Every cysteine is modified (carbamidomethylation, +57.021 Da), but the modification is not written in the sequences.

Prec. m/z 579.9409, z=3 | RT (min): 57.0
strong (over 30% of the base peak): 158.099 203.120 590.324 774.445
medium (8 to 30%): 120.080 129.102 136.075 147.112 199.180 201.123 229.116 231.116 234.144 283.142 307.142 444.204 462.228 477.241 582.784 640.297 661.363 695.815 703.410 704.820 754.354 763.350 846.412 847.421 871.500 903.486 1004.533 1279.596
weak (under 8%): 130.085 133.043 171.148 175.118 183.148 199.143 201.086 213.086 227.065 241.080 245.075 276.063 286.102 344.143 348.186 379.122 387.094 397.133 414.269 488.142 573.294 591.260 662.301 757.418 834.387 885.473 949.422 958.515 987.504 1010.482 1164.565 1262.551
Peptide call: MVVEDCTEALKNNSK
Chance of being right: 99%
Other possibilities: none in contention
Modified residues: only the fixed ones
Calculated mass: 1736.8073 Da
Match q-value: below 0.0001
Organism: Mytilus edulis
Neutral mass: 1736.801 Da
Order not fixed by the main ion series: M1-V2
Peak labels: 203.12 [a2] | 590.32 [y5] | 774.45 [y7] | 231.12 [b2] | 129.10 [y1-H2O] | 754.35 [y13^2] | 462.23 [y4] | 1004.53 [y9] | 903.49 [y8] | 201.12 [internal-VE-CO] | 703.41 [y6] | 704.82 [y12^2] | 1279.60 [y11] | 582.78 [y10^2] | 640.30 [y11^2] | 695.82 [b12^2] | 147.11 [y1] | 229.12 [internal-VE] | 234.14 [y2] | 133.04 [immonium C(cam)] | 130.09 [y1-NH3] | 1164.57 [y10] | 344.14 [internal-VED] | 348.19 [y3] | 171.15 [internal-VV-CO] | 885.47 [y8-H2O] | 573.29 [y5-NH3] | 987.50 [y9-NH3] | 227.07 [internal-ED-H2O] | 245.08 [internal-ED] | 199.14 [internal-VV] | 757.42 [y7-NH3] | 276.06 [internal-DC] | 201.09 [internal-EA]

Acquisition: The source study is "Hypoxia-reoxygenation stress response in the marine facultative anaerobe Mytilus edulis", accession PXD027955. Sample from Mytilus edulis. Sample details: material: digestive gland mitochondria; extract: phosphoprotein enrichment; treatment: hypoxia-reoxygenation (10 min anoxia, 15 min reoxygenation). Proteins were subjected to digestion with trypsin. Acquisition instrument: Q Exactive.